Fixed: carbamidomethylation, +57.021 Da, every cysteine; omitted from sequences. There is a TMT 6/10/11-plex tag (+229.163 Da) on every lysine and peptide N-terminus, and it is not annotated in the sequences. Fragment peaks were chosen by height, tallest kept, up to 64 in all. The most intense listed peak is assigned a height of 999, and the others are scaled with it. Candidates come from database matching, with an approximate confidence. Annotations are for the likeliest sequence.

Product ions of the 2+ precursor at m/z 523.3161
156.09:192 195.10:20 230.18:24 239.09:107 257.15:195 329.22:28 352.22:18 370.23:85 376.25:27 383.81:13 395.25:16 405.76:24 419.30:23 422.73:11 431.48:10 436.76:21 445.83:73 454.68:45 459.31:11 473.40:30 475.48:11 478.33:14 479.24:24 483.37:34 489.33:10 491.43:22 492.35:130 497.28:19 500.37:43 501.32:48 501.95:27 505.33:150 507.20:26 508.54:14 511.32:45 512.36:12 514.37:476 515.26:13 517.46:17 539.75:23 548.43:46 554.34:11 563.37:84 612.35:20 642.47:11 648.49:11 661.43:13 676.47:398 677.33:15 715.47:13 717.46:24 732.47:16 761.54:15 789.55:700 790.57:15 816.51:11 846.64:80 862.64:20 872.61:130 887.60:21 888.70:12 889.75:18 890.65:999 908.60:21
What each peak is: [(156.09, "y1"), (257.15, "y2"), (370.23, "y3"), (483.37, "y4"), (717.46, "y6"), (329.22, "b1"), (492.35, "b2"), (563.37, "b3"), (676.47, "b4"), (789.55, "b5"), (890.65, "b6"), (239.09, "y2-H2O"), (872.61, "b6-H2O"), (862.64, "a6"), (514.37, "precursor-H2O^2+"), (677.33, "b4 M+1"), (790.57, "b5 M+1")]
Call: VYAILTH
Estimated confidence: 0.99
Chemical formula: C47[13C]4H81N10[15N]O12 | Theoretical neutral mass: 1044.6171 Da | Mass error: +0.6 ppm | Intensity explained: 75% | Measured neutral mass: 1044.618 Da | Peptide ends: one end was not made by the enzyme

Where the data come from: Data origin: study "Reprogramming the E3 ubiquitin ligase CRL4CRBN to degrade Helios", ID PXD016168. The sample was prepared from Homo sapiens. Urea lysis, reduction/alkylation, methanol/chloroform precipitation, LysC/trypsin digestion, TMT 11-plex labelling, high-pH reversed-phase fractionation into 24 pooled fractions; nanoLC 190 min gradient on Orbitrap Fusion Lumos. Digestion was done with trypsin. Run on Orbitrap Fusion Lumos, fragmented with CID. Fragment masses are of low resolution, good to about 0.5 m/z.